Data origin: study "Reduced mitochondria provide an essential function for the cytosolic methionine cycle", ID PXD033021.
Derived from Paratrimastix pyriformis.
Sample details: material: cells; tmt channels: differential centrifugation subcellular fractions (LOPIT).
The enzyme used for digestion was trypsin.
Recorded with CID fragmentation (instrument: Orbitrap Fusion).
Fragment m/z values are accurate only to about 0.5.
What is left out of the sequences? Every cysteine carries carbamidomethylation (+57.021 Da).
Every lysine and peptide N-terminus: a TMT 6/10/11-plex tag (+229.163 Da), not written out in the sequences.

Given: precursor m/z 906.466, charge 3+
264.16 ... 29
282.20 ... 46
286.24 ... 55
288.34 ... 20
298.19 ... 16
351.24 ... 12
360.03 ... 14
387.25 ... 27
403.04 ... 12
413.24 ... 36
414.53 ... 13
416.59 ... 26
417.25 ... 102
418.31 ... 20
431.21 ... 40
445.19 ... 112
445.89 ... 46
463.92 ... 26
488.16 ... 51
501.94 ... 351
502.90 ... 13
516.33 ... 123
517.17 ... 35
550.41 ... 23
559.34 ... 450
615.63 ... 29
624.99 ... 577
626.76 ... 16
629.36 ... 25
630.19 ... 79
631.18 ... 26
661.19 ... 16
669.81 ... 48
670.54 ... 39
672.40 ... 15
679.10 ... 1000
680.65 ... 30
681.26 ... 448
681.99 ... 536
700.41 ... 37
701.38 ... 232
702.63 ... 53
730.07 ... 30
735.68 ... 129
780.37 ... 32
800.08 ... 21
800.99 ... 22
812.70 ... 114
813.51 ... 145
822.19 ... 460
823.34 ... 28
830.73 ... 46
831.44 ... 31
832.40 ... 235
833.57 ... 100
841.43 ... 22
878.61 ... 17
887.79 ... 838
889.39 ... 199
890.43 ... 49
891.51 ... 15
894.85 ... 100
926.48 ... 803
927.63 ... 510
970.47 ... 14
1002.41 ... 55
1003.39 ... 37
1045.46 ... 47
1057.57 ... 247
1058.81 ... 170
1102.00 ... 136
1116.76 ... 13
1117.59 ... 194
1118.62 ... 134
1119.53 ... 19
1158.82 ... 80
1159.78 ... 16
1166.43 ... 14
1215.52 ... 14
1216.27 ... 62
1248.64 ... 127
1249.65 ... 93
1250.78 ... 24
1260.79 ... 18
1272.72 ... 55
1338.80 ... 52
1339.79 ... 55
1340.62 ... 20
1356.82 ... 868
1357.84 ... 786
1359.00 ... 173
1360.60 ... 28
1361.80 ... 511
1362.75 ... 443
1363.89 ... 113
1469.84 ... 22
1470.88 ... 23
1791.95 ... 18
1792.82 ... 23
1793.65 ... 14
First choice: EEAAAMGIDMLPTTMPEAIEVLR (almost certain, 99%)
Mods: only the fixed ones
Theoretical neutral mass: 2716.3689 Da
Intensity explained: 73%
Bond coverage: 18 of 22
Protein: Glutamine synthetase (PAPYR_6825, A0ABQ8UJ02)
Location: 379-401
Measured neutral mass: 2716.376 Da
Residues whose order the peaks leave open: E1-E2, P16-E17, L22-R23
Annotated peaks:
- y2, 288.34
- y3, 387.25
- y4, 516.33
- y5, 629.36
- y6, 700.41
- y8, 926.48
- y8^2+, 463.92
- y9, 1057.57
- y12, 1356.82
- y12^2+, 679.10
- y13, 1469.84
- y13^2+, 735.68
- y14^2+, 800.99
- b2, 488.16
- b3, 559.34
- b5, 701.38
- b6, 832.40
- b7, 889.39
- b7^2+, 445.19
- b8, 1002.41
- b8^2+, 501.94
- b9, 1117.59
- b10, 1248.64
- b10^2+, 624.99
- b11, 1361.80
- b11^2+, 681.26
- b12^2+, 730.07
- b13^2+, 780.37
- b15, 1791.95
- b19^2+, 1102.00
- y12-H2O, 1338.80
- b14-H2O^2+, 822.19
- y4 isotope, 517.17
- b6 isotope, 833.57
- b7 isotope, 890.43
- y8 isotope, 927.63
- b8 isotope, 1003.39
- b9 isotope, 1118.62
- b10 isotope, 1249.65
- y12 isotope, 1357.84
- b11 isotope, 1362.75
- y13 isotope, 1470.88
- b15 isotope, 1792.82